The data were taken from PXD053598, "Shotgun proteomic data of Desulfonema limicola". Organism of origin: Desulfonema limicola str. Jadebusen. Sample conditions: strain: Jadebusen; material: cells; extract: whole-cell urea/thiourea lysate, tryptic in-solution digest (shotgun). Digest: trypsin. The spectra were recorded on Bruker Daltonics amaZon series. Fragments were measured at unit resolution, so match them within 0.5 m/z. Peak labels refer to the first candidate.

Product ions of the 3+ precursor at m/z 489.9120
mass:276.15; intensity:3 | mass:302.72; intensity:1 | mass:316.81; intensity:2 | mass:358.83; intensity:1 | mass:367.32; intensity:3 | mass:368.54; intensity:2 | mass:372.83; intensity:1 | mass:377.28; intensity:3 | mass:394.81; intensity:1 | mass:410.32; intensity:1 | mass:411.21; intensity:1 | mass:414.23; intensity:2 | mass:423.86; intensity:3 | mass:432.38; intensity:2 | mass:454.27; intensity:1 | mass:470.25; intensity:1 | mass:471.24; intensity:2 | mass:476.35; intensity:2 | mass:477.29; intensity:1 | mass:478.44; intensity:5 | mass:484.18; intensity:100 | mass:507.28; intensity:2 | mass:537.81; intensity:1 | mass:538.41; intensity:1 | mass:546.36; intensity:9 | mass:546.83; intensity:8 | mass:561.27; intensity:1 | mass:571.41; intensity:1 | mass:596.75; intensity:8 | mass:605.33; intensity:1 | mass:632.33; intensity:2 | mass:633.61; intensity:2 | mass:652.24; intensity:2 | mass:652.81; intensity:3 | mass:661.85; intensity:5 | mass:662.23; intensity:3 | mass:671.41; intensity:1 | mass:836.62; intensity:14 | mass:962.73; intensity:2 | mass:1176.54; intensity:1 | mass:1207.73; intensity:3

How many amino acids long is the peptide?
It contains 13 residues.

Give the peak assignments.
276.15 -> y2 | 377.28 -> y3 | 476.35 -> y4 | 836.62 -> y7 | 414.23 -> b4 | 632.33 -> b6 | 367.32 -> b7++ | 546.36 -> b10++ | 596.75 -> b11++ | 423.86 -> b8-H2O++ | 484.18 -> p-H2O+++

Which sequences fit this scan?
  KGEVFATMQVTEK	99%

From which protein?
sulfate adenylyltransferase (sat, A0A975BEK4), residues 105 to 117.

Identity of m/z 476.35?
m/z 476.35 is identified as y4, representing the last 4 residues (VTEK), charge 1+.

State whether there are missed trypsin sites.
Missed after K1; count 1.

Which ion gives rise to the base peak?
Identity of m/z 484.18: p-H2O+++ - the whole peptide after loss of water.